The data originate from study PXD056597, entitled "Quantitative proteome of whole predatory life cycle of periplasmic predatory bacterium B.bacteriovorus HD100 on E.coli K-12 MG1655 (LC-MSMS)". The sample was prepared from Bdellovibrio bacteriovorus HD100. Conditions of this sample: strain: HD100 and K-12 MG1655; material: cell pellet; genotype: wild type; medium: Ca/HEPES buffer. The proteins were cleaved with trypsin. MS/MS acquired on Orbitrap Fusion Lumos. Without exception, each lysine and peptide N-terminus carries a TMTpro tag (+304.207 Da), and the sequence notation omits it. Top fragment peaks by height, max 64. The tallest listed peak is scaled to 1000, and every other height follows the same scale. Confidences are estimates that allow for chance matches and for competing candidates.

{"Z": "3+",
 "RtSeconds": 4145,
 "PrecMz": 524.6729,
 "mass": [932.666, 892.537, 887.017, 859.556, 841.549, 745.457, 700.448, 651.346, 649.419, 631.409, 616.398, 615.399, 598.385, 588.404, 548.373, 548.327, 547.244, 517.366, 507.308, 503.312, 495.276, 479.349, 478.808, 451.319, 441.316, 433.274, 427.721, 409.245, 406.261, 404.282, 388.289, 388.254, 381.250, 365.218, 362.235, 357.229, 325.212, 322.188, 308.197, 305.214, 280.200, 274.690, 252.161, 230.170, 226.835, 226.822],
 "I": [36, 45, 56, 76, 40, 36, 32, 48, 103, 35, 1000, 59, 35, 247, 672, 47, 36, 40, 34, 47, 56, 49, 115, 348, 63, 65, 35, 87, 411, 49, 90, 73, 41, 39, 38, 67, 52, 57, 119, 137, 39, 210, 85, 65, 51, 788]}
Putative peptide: TPLPPLTPK
Estimated confidence: almost certain, 99%
Formula: C62[13C]14H128N12[15N]4O18
Precursor error: +1.6 ppm
Explained intensity: 63%
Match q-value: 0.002
Residues whose order the peaks leave open: P5-L6
Peak identities: y1 (451.319), y2 (548.373), y2(2+) (274.690), y3 (649.419), y3(2+) (325.212), y5 (859.556), y6(2+) (478.808), b1 (406.261), b2 (503.312), b3 (616.398), y3-18 (631.409), y5-18 (841.549), b3-18 (598.385), a3 (588.404), internal PLP (308.197), internal PPLT (409.245), whole tag (305.214)